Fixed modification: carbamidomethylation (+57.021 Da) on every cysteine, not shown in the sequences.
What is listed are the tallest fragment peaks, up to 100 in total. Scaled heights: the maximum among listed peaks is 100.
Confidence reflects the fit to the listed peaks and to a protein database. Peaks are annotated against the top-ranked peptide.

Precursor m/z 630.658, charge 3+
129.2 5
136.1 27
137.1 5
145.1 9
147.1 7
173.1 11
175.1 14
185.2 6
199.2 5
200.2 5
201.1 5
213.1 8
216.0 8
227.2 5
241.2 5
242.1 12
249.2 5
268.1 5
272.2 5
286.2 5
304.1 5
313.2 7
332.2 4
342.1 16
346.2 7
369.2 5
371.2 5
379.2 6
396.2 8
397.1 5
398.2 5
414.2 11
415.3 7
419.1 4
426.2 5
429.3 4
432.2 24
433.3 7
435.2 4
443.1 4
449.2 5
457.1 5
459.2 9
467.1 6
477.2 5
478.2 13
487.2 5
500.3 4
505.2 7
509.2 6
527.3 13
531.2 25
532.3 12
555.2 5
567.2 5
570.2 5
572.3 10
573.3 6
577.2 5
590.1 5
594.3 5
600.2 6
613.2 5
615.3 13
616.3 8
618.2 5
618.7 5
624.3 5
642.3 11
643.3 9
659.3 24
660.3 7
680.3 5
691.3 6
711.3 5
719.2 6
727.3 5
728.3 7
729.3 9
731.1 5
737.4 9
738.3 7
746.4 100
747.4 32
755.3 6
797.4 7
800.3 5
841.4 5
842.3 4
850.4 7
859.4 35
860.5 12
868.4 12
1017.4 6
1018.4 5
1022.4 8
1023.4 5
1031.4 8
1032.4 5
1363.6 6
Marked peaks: [(175.1, "y1 +R"), (304.1, "y2 +E"), (432.2, "y3 +Q"), (531.2, "y4 +V"), (659.3, "y5 +Q"), (746.4, "y6 +S"), (859.4, "y7 +L"), (1022.4, "y8 +Y"), (1363.6, "y11 +PDE"), (173.1, "b2 +TA"), (414.2, "b4 +LQ"), (527.3, "b5 +L"), (624.3, "b6 +P"), (868.4, "b8 +DE"), (1031.4, "b9 +Y"), (680.3, "b12^2 +LSQ"), (642.3, "y5-NH3"), (729.3, "y6-NH3"), (841.4, "y7-H2O"), (268.1, "b3-H2O"), (396.2, "b4-H2O"), (509.2, "b5-H2O"), (145.1, "a2"), (136.1, "immonium Y"), (433.3, "y3 M+1"), (532.3, "y4 M+1"), (660.3, "y5 M+1"), (747.4, "y6 M+1"), (860.5, "y7 M+1"), (1023.4, "y8 M+1"), (1032.4, "b9 M+1")]
Rank 1: TALQLPDEYLSQVQER (99%)
Mods: none
Share of listed intensity explained: 52%
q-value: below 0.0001
Stretches of unproven order: T1-A2, L3-Q4, D7-E8

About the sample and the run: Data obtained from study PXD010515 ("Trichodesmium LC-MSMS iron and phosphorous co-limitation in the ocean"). Derived from Trichodesmium erythraeum IMS101. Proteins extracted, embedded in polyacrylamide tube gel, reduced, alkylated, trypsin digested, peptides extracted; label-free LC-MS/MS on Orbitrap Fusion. Recorded for this sample: strain: IMS101. Protease: trypsin. Tandem mass spectra were obtained on Orbitrap Fusion. The fragment scans are low resolution (about ±0.5 m/z).